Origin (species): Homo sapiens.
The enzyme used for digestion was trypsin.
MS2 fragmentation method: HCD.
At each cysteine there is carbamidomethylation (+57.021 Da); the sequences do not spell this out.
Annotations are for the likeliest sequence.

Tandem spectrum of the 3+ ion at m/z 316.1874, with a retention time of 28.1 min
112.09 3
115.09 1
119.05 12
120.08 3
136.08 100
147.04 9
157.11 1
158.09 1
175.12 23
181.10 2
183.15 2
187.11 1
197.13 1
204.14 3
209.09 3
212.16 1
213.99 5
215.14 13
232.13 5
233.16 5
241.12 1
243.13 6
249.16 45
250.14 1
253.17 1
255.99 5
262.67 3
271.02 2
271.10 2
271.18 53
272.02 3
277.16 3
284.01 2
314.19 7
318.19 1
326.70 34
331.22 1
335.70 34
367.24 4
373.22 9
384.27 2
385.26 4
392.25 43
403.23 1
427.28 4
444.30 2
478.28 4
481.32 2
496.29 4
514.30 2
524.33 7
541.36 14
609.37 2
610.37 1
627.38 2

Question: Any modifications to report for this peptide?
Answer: No reportable modification.

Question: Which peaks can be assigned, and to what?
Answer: y1 (175.12); y2 (331.22); y3 (444.30); y4 (541.36); y4(2+) (271.18); y5(2+) (335.70); y6(2+) (392.25); b2 (277.16); y1-H2O (157.11); y1-NH3 (158.09); y2-NH3 (314.19); y3-NH3 (427.28); y4-NH3 (524.33); y4-NH3(2+) (262.67); y5-H2O(2+) (326.70); a2 (249.16); int(IE-CO) (215.14); int(IE) (243.13); int(PLR) (367.24); int(EPLR) (496.29); imm. R-NH3 (112.09); imm. Y (136.08)

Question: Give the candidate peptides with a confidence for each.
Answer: YIEPLRR, confident

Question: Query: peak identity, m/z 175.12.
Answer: m/z 175.12 = y1; the last residue (R), charge 1+.

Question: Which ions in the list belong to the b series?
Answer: b2.